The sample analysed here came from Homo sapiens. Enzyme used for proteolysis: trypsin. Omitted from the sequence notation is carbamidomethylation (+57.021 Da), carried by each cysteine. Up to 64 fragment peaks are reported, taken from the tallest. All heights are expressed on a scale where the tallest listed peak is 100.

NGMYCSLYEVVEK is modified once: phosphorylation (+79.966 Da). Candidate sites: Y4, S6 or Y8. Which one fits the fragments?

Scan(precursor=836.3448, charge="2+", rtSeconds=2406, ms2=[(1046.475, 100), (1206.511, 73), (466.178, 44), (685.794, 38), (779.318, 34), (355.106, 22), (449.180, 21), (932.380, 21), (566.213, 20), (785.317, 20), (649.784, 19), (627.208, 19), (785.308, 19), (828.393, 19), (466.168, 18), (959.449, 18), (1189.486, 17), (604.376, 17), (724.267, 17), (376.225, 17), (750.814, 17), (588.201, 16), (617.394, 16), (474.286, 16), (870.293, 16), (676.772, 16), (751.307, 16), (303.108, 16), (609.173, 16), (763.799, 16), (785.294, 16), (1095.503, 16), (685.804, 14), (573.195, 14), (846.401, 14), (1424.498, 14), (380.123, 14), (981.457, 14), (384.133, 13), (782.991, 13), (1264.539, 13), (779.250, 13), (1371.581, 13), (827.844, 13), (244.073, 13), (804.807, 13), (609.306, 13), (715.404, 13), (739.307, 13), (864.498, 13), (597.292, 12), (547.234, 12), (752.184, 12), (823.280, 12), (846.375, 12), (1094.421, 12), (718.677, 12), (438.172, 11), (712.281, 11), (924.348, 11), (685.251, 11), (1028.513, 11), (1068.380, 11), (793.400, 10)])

Localization to Y8 is in line with y6 at 846.375 and y7 at 959.449; localization to S6 is not. Placement on Y8 fits b4 at 466.178, y8 at 1046.475 and y9 at 1206.511; placement on Y4 does not. The site is Y8: NGMYCSLY(ph)EVVEK.

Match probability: 0.99
Fragment matches: 303.108 b3; 466.178 b4; 474.286 y4; 573.195 int SLY(ph)E; 609.173 b5-NH3; 676.772 y10-NH3^2+; 750.814 y11^2+; 779.318 y12^2+; 827.844 prec-NH3^2+; 846.375 y6; 959.449 y7; 1046.475 y8; 1189.486 y9-NH3; 1206.511 y9